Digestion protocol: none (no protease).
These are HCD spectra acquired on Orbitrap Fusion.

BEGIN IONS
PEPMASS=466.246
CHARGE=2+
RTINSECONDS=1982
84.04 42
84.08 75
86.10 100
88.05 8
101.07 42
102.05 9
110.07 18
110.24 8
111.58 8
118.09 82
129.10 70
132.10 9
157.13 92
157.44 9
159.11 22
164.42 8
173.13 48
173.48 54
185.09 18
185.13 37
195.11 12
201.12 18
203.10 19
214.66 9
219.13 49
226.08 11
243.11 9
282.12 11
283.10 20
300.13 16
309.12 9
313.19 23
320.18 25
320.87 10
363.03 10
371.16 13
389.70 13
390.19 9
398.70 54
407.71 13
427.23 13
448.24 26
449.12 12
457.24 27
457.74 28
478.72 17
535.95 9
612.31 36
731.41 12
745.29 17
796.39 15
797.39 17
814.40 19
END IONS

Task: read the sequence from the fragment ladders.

From precursor m/z 466.246 and charge 2+, the neutral mass comes to 930.477 Da.

y-ion series, C-terminus onward, starting at 19.018 (water plus a proton):
y1 118.09: +99.07 = V
y2 219.13: +101.04 = T
y3 320.18: +101.05 = T
y4 448.24: +128.06 = Q
Taking the last y ion from MH+ leaves 483.24 = an unread stretch

From a start of one proton (1.007), the b ions read from the N-terminal end:
b2 185.13: +184.12 = a gap, perhaps A + L/I
b3 313.19: +128.06 = Q
b4 427.23: +114.04 = N
b6 612.31: +185.08 = a gap, perhaps A + N, or G + Q
b8 814.40: +202.09 = a gap, perhaps A + M, or C + V, or T + T
MH+ less water exceeds the last b ion by 99.07, corresponding to V

The complement of y 448.24 lies 57.02 from b 427.23: G

Reading, N- to C-terminus: [184.12 Da]QNGQTTV (unresolved stretches are given as masses).

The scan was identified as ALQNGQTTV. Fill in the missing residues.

The gap of 184.12 is AL, calculated 184.121.
Peptide mass: 930.477 Da (calculated).

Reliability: confident, 99%
Identified fragments: 84.04 imm(Q-NH3); 86.10 imm(L/I); 101.07 imm(Q); 118.09 y1; 157.13 a2; 185.09 int(TT-H2O); 185.13 b2; 201.12 y2-H2O; 203.10 int(TT); 219.13 y2; 243.11 int(QN); 300.13 int(QNG); 313.19 b3; 320.18 y3; 427.23 b4; 448.24 y4; 457.24 parent-H2O++; 457.74 parent-NH3++; 612.31 b6; 796.39 b8-H2O; 814.40 b8